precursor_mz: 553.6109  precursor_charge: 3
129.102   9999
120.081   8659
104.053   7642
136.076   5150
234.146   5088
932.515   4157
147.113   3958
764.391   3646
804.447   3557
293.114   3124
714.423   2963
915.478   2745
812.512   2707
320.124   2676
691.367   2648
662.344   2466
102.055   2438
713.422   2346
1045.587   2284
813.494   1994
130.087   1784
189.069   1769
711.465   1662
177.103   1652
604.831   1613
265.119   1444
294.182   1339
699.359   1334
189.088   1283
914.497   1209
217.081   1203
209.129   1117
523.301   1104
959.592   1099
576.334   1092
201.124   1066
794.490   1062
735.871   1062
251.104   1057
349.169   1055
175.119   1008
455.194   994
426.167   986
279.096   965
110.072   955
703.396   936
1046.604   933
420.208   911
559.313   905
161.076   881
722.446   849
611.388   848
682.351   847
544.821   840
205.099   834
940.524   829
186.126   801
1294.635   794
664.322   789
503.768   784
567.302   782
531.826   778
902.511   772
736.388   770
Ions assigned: {"147.11": "y1", "234.15": "y2", "349.17": "y3", "576.33": "y5", "691.37": "y6", "804.45": "y7", "932.52": "y8", "1045.59": "y9", "523.30": "y9^2+", "604.83": "y10^2+", "662.34": "y11^2+", "735.87": "y12^2+", "764.39": "y13^2+", "189.07": "b2", "129.10": "y1-H2O", "130.09": "y1-NH3", "559.31": "y5-NH3", "914.50": "y8-H2O", "915.48": "y8-NH3", "161.08": "a2", "177.10": "internal GF-CO", "205.10": "internal GF", "251.10": "internal DY-CO", "279.10": "internal DY", "320.12": "internal GFD", "426.17": "internal FDY", "104.05": "imm. M", "120.08": "imm. F", "136.08": "imm. Y"}
Leading candidate: MGFDYIQLDKVDSK - 0.99
PTMs: none
Formula: C74H115N17O24S
Calculated monoisotopic mass: 1657.8022 Da
Share of listed intensity explained: 65%
Bond coverage: 12 of 13
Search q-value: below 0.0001
Protein's organism: Methanococcus maripaludis
Measured neutral mass: 1657.811 Da
Order not shown by the fragments: K10-V11

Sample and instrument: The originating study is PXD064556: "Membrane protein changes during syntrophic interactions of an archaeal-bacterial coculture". Species listed for the study: Nitratidesulfovibrio vulgaris str. Hildenborough and Methanococcus maripaludis S2. Sample conditions: treatment: monoculture; material: whole cells; medium: CCMA medium, anaerobic, 37 °C; time: stationary phase. Proteins were cut into peptides with trypsin. Instrument: Orbitrap Exploris 480, HCD.